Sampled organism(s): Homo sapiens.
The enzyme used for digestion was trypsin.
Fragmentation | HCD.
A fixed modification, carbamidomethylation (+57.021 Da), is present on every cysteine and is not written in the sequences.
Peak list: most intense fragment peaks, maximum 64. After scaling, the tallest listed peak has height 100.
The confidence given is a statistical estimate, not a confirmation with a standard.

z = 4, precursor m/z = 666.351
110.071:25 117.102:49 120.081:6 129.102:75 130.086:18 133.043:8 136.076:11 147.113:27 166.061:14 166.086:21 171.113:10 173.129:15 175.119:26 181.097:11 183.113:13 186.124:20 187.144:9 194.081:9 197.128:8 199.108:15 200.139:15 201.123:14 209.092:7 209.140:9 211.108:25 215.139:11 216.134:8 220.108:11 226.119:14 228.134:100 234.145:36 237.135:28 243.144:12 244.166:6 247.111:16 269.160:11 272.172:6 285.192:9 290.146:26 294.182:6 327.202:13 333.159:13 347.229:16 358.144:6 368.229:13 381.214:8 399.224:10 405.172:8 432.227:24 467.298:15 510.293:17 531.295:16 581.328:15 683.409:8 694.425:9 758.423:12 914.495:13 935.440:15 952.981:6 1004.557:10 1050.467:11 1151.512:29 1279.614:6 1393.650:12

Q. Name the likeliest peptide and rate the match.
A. VQVM[Oxidation]GKVPTISINKTDGCHAYLSK
Match probability: 0.99

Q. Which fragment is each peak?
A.
m/z 110.071: imm(H)
m/z 129.102: y1-H2O
m/z 130.086: y1-NH3
m/z 133.043: imm(C(cam))
m/z 136.076: imm(Y)
m/z 147.113: y1
m/z 200.139: a2
m/z 211.108: b2-NH3
m/z 216.134: y2-H2O
m/z 228.134: b2
m/z 234.145: y2
m/z 285.192: GKV internal
m/z 327.202: b3
m/z 333.159: M[Oxidation]GK internal
m/z 347.229: y3
m/z 399.224: PTIS internal
m/z 432.227: VM[Oxidation]GK internal
m/z 510.293: y4
m/z 581.328: y5
m/z 694.425: b7-CH4SO
m/z 758.423: b7
m/z 935.440: y8
m/z 952.981: y17 2+
m/z 1050.467: y9
m/z 1151.512: y10
m/z 1279.614: y11
m/z 1393.650: y12

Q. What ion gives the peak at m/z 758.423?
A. Peak m/z 758.423 -> b7: the first 7 residues (VQVMGKV), charge 1+.

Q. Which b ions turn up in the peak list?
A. b2, b3 and b7.

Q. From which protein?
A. Adenylyl cyclase-associated protein 1 (CAP1, Q01518), residues 399 to 422.